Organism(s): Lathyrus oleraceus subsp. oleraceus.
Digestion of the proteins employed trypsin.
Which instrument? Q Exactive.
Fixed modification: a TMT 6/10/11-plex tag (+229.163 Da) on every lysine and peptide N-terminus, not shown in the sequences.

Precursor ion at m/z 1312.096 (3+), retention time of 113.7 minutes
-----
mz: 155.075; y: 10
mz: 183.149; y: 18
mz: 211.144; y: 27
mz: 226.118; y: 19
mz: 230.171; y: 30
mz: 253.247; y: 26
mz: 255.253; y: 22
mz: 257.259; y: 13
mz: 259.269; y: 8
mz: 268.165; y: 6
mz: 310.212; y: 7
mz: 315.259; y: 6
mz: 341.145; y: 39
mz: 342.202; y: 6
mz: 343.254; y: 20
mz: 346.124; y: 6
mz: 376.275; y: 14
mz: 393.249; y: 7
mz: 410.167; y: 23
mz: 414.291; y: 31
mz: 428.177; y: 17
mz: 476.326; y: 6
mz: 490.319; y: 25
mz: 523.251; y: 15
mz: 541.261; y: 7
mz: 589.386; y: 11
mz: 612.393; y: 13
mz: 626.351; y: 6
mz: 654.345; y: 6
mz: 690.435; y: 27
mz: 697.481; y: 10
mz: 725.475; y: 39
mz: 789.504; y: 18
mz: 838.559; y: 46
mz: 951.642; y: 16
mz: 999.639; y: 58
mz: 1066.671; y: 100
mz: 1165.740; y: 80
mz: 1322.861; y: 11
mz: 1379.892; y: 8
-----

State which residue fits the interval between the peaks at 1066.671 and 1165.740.
The two peaks differ by 99.069; this matches valine (V), residue mass 99.068.

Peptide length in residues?
Number of residues: 32.

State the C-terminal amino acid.
Lysine, i.e. K.

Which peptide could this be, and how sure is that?
IAPTILLDVPQDSLIMSEEIFGPLLPIVTVNK
Probability correct: 99%

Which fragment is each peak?
b(8) (1066.671), b(9) (1165.740), y(7) (999.639), b(6) (838.559), b(5) (725.475), internal PQD (341.145), b(2) (414.291), tag ion (230.171), y(4) (690.435), internal PL (211.144), y(2) (490.319), b(1) (343.254), internal PQ (226.118), internal PL-CO (183.149), y(5) (789.504), internal PQDS (428.177), b(7) (951.642), y(1) (376.275), b(4) (612.393), y(3) (589.386), y(10) (1322.861), a(5) (697.481), y(11) (1379.892), internal PQDSL (541.261), internal PIV (310.212), a(1) (315.259), internal GPL (268.165), internal LLD (342.202), internal SEE (346.124), internal PQDSLI (654.345)

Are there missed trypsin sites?
Missed sites: 0.